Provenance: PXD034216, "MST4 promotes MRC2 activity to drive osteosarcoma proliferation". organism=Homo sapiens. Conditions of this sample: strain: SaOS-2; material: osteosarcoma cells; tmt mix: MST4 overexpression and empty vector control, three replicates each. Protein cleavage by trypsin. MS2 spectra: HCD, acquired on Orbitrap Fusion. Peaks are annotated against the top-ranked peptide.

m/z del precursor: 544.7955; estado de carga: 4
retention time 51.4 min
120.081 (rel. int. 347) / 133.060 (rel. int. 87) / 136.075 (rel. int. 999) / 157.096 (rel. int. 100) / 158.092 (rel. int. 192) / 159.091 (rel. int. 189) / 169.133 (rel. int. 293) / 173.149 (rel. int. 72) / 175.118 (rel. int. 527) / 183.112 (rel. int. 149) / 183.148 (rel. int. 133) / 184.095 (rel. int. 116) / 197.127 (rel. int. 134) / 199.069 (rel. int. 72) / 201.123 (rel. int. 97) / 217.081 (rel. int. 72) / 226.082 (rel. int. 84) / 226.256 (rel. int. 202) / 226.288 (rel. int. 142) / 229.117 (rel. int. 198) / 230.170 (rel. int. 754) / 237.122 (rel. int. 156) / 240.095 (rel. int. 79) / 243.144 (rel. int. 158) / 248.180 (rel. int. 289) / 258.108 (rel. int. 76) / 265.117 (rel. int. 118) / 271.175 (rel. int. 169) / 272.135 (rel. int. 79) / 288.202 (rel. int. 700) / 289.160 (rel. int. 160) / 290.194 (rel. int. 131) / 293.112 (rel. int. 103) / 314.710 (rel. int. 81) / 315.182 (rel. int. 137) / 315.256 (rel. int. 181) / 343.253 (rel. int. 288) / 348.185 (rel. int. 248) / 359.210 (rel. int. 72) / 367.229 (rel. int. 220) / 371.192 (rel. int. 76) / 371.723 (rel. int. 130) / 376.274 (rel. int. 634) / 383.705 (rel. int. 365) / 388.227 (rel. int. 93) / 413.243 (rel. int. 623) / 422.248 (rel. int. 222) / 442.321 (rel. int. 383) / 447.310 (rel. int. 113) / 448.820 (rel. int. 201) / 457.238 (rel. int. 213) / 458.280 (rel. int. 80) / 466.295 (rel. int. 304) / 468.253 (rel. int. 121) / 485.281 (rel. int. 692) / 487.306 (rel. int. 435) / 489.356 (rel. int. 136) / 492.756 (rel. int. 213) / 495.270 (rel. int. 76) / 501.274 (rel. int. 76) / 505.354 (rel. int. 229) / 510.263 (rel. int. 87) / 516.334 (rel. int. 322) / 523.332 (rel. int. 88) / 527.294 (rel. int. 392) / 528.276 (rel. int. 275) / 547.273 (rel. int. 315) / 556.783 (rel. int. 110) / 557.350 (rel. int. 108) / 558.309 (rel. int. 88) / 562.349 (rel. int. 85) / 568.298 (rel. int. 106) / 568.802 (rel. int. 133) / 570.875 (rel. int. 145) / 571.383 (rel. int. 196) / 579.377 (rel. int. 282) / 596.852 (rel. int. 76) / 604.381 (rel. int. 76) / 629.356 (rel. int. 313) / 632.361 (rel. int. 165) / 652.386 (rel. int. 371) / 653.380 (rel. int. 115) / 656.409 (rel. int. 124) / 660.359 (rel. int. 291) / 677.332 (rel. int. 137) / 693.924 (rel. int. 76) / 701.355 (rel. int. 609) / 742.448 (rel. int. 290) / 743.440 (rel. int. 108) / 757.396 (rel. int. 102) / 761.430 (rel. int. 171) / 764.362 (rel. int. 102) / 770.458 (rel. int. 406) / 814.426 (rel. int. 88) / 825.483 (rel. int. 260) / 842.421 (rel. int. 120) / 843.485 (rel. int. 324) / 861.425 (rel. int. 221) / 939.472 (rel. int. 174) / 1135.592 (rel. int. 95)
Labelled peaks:
imm(Y) 136.075
y1-NH3 158.092
y1 175.118
tag ion 230.170
y5++ 243.144
y3-NH3 272.135
y3 289.160
b3++ 315.182
b1 367.229
b4++ 371.723
y4 388.227
b5-H2O++ 413.243
b5++ 422.248
b2 466.295
y5-NH3 468.253
y5 485.281
b7++ 568.298
b7++ M+1 568.802
b3 629.356
y7 701.355
b4 742.448
b5-H2O 825.483
b5 843.485
b7 1135.592
Ranked matches:
* (+229.16)-HVYLTYENLLSEPVGGR (near certain)
Modified residues: a TMT 6/10/11-plex tag on the N-terminus | Molecular formula: C96[13C]4H155N24[15N]O29 | Calculated mass: 2175.1527 Da | Precursor mass error: +0.1 ppm | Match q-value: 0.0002 | From protein: Mediator of RNA polymerase II transcription subunit 14 (MED14, O60244) | Location: 744-760 | Protein's organism: Homo sapiens | Measured neutral mass: 2175.153 Da | Stretches of unproven order: Y6-E7, N8-L10, S11-E12